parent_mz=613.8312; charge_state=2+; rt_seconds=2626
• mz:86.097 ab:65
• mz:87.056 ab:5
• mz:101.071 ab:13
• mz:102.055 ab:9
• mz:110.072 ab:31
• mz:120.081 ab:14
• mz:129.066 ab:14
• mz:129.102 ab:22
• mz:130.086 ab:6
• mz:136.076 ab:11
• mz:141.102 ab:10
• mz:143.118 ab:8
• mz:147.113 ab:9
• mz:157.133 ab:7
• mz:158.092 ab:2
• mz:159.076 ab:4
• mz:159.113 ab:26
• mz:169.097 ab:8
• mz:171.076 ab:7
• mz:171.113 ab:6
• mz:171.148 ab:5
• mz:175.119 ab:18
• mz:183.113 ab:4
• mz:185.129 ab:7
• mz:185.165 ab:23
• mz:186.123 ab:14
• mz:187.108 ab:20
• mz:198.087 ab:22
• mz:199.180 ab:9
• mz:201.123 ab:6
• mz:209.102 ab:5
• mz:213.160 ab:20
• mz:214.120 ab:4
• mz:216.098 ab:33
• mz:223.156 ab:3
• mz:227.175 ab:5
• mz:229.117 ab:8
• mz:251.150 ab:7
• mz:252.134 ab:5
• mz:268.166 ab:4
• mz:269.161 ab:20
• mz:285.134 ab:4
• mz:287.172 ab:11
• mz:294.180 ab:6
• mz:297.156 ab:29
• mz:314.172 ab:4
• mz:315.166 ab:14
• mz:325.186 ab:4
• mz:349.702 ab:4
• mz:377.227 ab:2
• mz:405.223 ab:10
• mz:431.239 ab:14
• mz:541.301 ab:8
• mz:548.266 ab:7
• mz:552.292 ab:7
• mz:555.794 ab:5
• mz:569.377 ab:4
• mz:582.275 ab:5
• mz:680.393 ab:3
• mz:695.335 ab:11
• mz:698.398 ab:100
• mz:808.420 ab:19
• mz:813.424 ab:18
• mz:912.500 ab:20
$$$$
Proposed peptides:
1. GASVVDPGLHFK (confidence 99%)
Mods: none | Theoretical neutral mass: 1225.6455 Da | Precursor mass error: +1.9 ppm | Explained intensity: 67% | From protein: Protein HflC (hflC, Q1D7J8) | Residues the ladder does not order: G1-A2, P7-L9
Matched peaks: {"698.40": "y6", "86.10": "immonium L/I", "216.10": "b3", "110.07": "immonium H", "297.16": "b4-18", "159.11": "internal SV-28", "198.09": "b3-18", "129.10": "y1-18", "912.50": "y8", "187.11": "internal SV", "813.42": "y7", "120.08": "immonium F", "129.07": "b2", "315.17": "b4", "431.24": "y3", "101.07": "a2", "287.17": "a4", "405.22": "internal PGLH", "147.11": "y1", "143.12": "internal GL-28", "169.10": "internal SV-18", "251.15": "internal LH", "552.29": "internal PGLHF", "171.11": "internal GL", "294.18": "y2", "130.09": "y1-17", "349.70": "y6^2", "268.17": "internal PGL", "285.13": "internal HF", "159.08": "internal AS", "314.17": "internal VVD", "223.16": "internal LH-28"}

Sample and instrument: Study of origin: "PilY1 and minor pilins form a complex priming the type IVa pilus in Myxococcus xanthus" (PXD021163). This one is from Myxococcus xanthus DK 1622. Sample details: strain: DK1622 derivative. Digestion enzyme: trypsin. Acquisition instrument: Q Exactive.